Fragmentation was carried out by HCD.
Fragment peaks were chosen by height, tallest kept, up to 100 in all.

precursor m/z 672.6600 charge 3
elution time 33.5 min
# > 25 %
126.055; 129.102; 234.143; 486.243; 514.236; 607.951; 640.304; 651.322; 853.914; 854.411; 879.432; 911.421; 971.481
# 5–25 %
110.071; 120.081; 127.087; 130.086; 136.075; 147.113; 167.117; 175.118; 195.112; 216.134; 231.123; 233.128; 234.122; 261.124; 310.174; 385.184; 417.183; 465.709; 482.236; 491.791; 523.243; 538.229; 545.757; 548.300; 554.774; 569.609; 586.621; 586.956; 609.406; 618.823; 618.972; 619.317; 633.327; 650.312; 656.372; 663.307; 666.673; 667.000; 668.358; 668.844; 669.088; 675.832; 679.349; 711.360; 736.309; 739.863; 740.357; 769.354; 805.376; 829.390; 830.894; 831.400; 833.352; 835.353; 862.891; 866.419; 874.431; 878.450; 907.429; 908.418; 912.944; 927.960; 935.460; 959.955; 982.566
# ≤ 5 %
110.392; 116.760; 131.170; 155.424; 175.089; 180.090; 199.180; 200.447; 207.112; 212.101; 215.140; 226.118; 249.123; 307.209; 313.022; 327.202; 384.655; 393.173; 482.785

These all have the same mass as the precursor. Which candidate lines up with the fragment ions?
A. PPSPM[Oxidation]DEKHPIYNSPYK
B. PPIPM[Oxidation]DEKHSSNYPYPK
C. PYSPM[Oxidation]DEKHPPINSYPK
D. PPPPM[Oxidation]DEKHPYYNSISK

Select D (PPPPM[Oxidation]DEKHPYYNSISK). Ion matches (b and y): 6 for A, 5 for B, 4 for C and 16 for D.

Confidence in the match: 0.90
Interpreted peaks: y8 971.481; y1-H2O 129.102; y16³⁺ 640.304; y8²⁺ 486.243; y15²⁺ 911.421; y15-CH4SO²⁺ 879.432; y15³⁺ 607.951; precursor-CH4SO³⁺ 651.322; b9-H2O²⁺ 514.236; y2 234.143; imm H 110.071; y6 711.360; y7 874.431; y1 147.113; y14²⁺ 862.891; b8 908.418; y9²⁺ 554.774; a2 167.117; b2 195.112; imm Y 136.075; y14-CH4SO²⁺ 830.894; y13-H2O²⁺ 805.376; b9²⁺ 523.243; b14²⁺ 835.353; y16²⁺ 959.955; y10²⁺ 618.823; y2-H2O 216.134; y1-NH3 130.086; int. PYYN 538.229; y5 548.300